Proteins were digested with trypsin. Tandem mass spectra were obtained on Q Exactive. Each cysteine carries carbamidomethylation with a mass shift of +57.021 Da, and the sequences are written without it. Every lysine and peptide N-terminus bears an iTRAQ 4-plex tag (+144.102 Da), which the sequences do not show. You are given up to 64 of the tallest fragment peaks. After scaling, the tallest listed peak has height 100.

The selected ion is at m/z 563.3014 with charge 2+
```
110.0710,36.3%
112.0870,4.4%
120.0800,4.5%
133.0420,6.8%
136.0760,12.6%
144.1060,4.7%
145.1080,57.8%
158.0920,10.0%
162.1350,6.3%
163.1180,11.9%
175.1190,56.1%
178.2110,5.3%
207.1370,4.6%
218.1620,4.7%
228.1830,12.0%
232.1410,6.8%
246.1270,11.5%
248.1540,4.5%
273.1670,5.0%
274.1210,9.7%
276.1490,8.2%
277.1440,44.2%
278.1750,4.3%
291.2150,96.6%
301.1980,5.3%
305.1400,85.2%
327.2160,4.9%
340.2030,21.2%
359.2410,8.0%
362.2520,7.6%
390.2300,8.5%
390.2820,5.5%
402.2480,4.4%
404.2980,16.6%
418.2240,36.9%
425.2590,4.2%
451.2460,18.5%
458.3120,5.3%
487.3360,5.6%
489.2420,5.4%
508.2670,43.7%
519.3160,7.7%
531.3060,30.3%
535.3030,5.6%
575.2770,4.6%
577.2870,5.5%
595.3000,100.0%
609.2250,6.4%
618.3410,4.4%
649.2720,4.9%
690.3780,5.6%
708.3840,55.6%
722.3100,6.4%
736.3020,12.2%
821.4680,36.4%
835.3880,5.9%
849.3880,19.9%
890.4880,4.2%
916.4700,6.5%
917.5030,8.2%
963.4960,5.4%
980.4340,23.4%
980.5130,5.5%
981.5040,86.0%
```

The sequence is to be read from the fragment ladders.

Precursor m/z 563.3014, charge 2+, neutral mass 1124.588 Da.

y ions in order from the C-terminus, measured from water plus a proton (19.018):
y1 291.2150: +272.1972 = K(+144.10)
y2 451.2460: +160.0310 = C(+57.02)
y3 508.2670: +57.0210 = G
y4 595.3000: +87.0330 = S
y5 708.3840: +113.0840 = L/I
y6 821.4680: +113.0840 = L/I
Interval from the last y ion to the full peptide (MH+): 304.13 = C(+57.02) with the terminal +144.10

b series, read from the N-terminus, beginning at a proton (1.007):
b1 305.1400: +304.1327 = C(+57.02) with the terminal +144.10
b2 418.2240: +113.0840 = L/I
b3 531.3060: +113.0820 = L/I
b4 618.3410: +87.0350 = S
b6 835.3880: +217.0470 = a mass that would fit C(+57.02) + G
What is left from the last b ion to MH+ less water: 272.20 = K(+144.10)

For the matched peptide, CIISGCK, the calculated mass is 1124.593 Da. The masses do not tell L from I, so that choice is not read from the ladders.

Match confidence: near certain
Interpreted peaks:
133.0420	imm. C(cam)
145.1080	whole tag
277.1440	a1
291.2150	y1
305.1400	b1
390.2300	a2
418.2240	b2
451.2460	y2
508.2670	y3
531.3060	b3
577.2870	y4-H2O
595.3000	y4
618.3410	b4
690.3780	y5-H2O
708.3840	y5
821.4680	y6
835.3880	b6